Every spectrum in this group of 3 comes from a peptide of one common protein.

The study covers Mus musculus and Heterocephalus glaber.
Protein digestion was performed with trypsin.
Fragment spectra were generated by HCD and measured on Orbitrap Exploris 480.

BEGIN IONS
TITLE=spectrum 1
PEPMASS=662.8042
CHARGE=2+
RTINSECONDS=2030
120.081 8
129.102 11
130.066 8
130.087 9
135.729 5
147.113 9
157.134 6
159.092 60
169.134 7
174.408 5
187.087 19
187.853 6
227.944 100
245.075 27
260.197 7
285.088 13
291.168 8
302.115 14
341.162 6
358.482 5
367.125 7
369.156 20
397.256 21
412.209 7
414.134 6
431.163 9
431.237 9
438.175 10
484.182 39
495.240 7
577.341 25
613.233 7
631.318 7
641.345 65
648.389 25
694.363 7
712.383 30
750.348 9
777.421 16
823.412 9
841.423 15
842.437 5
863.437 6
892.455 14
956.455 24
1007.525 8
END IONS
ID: (pyro)-QAWDEAPM(ox)HIK
Match probability: 0.99
What each peak is:
129.10,y1-H2O
130.09,y1-NH3
147.11,y1
159.09,Imm-W
245.08,int DE
260.20,y2
302.12,int WD
341.16,a3
369.16,b3
397.26,y3
412.21,y7-H2O++
484.18,b4
495.24,int PM(ox)HI
613.23,b5
641.35,y5
712.38,y6
823.41,y7-H2O
841.42,y7
892.46,y8-CH4SO
956.46,y8

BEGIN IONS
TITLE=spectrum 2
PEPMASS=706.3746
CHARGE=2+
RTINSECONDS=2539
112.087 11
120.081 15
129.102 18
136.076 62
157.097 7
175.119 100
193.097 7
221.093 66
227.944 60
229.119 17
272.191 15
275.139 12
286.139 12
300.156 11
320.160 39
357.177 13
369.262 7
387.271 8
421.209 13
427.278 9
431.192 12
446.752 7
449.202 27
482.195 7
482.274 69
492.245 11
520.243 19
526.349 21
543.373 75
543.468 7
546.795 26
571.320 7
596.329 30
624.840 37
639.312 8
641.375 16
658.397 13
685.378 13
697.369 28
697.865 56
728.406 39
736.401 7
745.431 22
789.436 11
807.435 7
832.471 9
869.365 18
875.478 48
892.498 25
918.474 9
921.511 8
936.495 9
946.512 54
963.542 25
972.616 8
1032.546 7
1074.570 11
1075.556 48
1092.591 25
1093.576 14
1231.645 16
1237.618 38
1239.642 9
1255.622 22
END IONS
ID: YGVEAFSDVLRR
Match probability: 0.99
What each peak is:
112.09,Imm-R-NH3
120.08,Imm-F
129.10,int GV-CO
136.08,Imm-Y
157.10,int GV
175.12,y1
193.10,a2
221.09,b2
229.12,int VE
286.14,int GVE
300.16,int VEA
320.16,b3
357.18,int GVEA
369.26,int VLR
421.21,a4
427.28,y3-NH3
431.19,b4-H2O
446.75,y7++
449.20,b4
482.27,y8++
492.25,a5
520.24,b5
526.35,y4-NH3
543.37,y4
546.80,y9++
596.33,y10++
624.84,y11++
641.38,y5-NH3
658.40,y5
697.37,parent-H2O++
697.87,parent-NH3++
728.41,y6-NH3
745.43,y6
869.37,b8
875.48,y7-NH3
892.50,y7
946.51,y8-NH3
963.54,y8
1074.57,y9-H2O
1075.56,y9-NH3
1092.59,y9
1231.65,y11-NH3
1237.62,b11

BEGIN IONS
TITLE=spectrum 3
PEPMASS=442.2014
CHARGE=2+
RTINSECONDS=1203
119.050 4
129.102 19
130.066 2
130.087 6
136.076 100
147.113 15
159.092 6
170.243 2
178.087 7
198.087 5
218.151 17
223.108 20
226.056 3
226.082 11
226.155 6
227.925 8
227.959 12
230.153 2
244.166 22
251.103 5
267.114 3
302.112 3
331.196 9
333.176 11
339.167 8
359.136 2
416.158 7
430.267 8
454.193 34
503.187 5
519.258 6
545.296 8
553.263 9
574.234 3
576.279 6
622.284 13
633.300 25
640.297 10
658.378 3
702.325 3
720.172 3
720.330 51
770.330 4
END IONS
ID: YSGGWDAK
Match probability: 0.99
What each peak is:
129.10,y1-H2O
130.09,y1-NH3
136.08,Imm-Y
147.11,y1
159.09,Imm-W
218.15,y2
223.11,a2
251.10,b2
302.11,int WD
333.18,y3
359.14,int GWD
416.16,int GGWD
519.26,y4
576.28,y5
633.30,y6
702.33,y7-H2O
720.33,y7

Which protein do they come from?
17-beta-hydroxysteroid dehydrogenase type 6 (HSD17B6, G5BB63, Heterocephalus glaber).

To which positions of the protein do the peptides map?
YGVEAFSDVLRR (181-192), QAWDEAPMHIK (225-235), YSGGWDAK (281-288).

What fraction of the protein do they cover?
Covered: 31 of 317 residues = 10%.